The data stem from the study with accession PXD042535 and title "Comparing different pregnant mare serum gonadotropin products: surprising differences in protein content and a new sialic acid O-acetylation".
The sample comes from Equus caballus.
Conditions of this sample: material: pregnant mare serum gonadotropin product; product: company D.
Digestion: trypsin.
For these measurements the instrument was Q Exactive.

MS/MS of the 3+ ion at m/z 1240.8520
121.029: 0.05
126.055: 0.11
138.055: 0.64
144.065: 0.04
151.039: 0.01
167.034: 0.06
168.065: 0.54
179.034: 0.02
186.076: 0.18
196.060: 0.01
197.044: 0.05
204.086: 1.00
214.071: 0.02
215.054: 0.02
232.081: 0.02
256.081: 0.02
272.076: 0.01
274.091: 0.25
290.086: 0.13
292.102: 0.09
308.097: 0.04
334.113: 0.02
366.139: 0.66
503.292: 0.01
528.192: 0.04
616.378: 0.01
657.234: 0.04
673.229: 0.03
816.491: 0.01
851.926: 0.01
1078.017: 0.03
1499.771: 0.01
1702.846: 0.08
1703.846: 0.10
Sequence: C[+57.0215]VYN[+2220.7674]FSILTVQR - good, 90%
Calculated monoisotopic mass: 3719.5276 Da
Bond coverage: 3 of 11
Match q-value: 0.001
Species: Equus caballus
Fragment annotation:
138.06,HexNAc fragment
144.07,HexNAc fragment
168.07,HexNAc-2H2O
186.08,HexNAc-H2O
204.09,HexNAc
274.09,NeuAc-H2O
290.09,NeuGc-H2O
292.10,NeuAc
308.10,NeuGc
366.14,HexHexNAc
503.29,y4
528.19,Hex2HexNAc
616.38,y5
657.23,HexHexNAcNeuAc
816.49,y7
851.93,Y1++
1499.77,Y0
1702.85,Y1
1703.85,Y1 isotope